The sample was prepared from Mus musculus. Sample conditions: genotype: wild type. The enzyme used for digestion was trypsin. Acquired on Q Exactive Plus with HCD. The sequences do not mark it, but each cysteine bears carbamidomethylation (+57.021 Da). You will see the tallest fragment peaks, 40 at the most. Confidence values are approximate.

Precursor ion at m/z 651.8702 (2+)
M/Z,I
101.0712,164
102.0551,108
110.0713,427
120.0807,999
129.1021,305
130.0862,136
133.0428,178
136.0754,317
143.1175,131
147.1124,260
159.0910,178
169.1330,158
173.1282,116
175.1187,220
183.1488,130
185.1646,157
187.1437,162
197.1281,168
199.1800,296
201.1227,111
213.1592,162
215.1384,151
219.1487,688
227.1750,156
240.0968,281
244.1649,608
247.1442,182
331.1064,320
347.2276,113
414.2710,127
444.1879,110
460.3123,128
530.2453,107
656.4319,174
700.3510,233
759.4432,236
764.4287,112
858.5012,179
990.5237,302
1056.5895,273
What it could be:
  VFSEEALIGIPK, 70%
Interpreted peaks: 147.1124: y1 +K, 244.1649: y2 +P, 414.2710: y4 +GI, 1056.5895: y10, 247.1442: b2 +VF, 129.1021: y1-H2O, 130.0862: y1-NH3, 219.1487: a2, 102.0551: imm. E, 120.0807: imm. F